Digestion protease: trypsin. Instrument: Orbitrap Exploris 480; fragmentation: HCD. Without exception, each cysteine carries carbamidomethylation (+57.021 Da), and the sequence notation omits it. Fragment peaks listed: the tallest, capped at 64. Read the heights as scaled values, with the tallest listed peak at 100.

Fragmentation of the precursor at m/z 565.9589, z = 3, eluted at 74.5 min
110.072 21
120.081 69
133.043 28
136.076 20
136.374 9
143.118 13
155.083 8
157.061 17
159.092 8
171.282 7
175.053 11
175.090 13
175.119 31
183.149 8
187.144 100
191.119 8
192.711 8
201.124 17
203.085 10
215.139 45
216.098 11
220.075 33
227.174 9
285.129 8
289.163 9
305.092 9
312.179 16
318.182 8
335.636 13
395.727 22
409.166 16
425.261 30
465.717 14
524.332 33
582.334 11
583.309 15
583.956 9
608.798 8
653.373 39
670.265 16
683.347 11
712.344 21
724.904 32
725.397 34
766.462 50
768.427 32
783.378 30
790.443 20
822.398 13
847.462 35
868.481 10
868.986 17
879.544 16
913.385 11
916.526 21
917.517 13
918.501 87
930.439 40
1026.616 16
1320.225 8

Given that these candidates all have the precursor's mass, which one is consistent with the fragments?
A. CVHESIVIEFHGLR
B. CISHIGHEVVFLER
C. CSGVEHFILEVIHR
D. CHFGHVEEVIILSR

The answer is C, CSGVEHFILEVIHR.

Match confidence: 0.99
Marked peaks:
110.072,Imm-H
120.081,Imm-F
133.043,a1
175.119,y1
220.075,a2
227.174,internal IL
305.092,b3
312.179,y2
318.182,y5-H2O^2
335.636,b6^2
409.166,b7^2
425.261,y3
465.717,b8^2
524.332,y4
582.334,y9^2
653.373,y5
670.265,b6
724.904,y12^2
766.462,y6
768.427,y13^2
879.544,y7
1026.616,y8